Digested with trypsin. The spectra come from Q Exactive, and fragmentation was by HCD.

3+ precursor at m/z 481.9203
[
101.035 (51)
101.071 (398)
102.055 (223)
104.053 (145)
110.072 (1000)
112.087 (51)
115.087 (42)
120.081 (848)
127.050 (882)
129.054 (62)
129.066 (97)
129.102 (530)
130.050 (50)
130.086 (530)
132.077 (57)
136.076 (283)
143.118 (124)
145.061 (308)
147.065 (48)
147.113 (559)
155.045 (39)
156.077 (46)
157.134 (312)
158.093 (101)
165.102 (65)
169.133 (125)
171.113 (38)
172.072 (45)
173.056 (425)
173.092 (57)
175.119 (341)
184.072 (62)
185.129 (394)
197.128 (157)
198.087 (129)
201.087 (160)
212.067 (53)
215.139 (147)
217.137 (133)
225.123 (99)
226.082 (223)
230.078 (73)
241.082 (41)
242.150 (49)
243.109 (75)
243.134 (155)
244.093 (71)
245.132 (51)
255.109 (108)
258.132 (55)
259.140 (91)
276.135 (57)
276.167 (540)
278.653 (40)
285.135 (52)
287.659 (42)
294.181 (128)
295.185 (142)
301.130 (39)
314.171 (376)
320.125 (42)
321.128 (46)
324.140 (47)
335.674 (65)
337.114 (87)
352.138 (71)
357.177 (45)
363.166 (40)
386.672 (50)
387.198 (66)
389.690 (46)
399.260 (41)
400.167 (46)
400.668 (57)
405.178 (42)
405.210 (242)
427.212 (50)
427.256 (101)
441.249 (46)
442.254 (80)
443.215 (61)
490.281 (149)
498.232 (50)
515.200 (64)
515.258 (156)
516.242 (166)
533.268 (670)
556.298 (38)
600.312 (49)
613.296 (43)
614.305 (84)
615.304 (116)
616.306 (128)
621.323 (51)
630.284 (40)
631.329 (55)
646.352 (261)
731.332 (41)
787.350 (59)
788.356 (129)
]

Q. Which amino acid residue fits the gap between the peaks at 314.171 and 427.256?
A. It works out to 113.085, which fits leucine or isoleucine (L/I) (residue mass 113.084).

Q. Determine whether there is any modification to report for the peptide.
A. No, none to report.

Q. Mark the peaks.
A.
533.268,y4
276.167,y2
101.071,Q immonium
185.129,b2
314.171,b3
175.119,y1
157.134,a2
646.352,y5
405.210,y3
102.055,E immonium
516.242,y4-NH3
515.258,y4-H2O
158.093,y1-NH3
427.256,b4
259.140,y2-NH3
387.198,y3-H2O
443.215,internal-AELE
258.132,y4-H2O 2+
112.087,R-NH3 immonium
357.177,internal-LEN
399.260,a4
556.298,b5

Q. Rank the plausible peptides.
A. IAELENQLQETR
Certainty: confident

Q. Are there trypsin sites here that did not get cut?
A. Zero.